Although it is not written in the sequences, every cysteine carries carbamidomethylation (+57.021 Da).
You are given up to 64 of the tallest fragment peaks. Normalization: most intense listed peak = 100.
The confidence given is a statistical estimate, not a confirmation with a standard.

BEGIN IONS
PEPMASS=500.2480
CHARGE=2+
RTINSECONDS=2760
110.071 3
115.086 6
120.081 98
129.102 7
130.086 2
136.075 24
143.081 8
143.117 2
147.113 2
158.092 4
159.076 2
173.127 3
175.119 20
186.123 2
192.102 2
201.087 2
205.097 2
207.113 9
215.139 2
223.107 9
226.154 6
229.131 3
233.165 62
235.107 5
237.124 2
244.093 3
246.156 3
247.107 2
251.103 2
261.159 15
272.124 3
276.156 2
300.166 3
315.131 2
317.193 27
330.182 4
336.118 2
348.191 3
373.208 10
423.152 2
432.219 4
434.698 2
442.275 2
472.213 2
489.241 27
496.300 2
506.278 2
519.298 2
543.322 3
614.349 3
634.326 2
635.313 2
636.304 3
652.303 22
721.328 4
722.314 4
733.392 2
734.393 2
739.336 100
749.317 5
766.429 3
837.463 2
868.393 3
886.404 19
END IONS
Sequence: LFSYGDAAR
Posterior probability: 0.99
Modifications: none
Precursor error: -0.7 ppm
Bonds covered: 8 of 8
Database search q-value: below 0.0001
Protein match: catalase (katA, Q1LBL8)
Location: 332-340
Observed mass: 998.481 Da
Order taken from the database: none
Peaks accounted for: 115.086 (internal AA-CO), 120.081 (imm(F)), 136.075 (imm(Y)), 143.081 (internal AA), 158.092 (y1-NH3), 175.119 (y1), 207.113 (internal FS-CO), 223.107 (internal SY-CO), 229.131 (y2-NH3), 233.165 (a2), 235.107 (internal FS), 244.093 (internal GDA), 246.156 (y2), 251.103 (internal SY), 261.159 (b2), 300.166 (y3-NH3), 315.131 (internal GDAA), 317.193 (y3), 330.182 (b3-H2O), 336.118 (internal YGD), 348.191 (b3), 423.152 (internal SYGD), 432.219 (y4), 434.698 (y8-H2O++), 472.213 (y5-NH3), 489.241 (y5), 652.303 (y6), 721.328 (y7-H2O), 722.314 (y7-NH3), 739.336 (y7), 868.393 (y8-H2O), 886.404 (y8)

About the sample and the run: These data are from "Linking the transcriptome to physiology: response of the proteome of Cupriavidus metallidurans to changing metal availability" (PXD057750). The sample derives from Cupriavidus metallidurans CH34. Experimental condition: medium: Tris-buffered mineral salt medium with sodium gluconate. The proteins were cleaved with trypsin. Mass spectrometer: Orbitrap Exploris 480. Fragmentation method: HCD.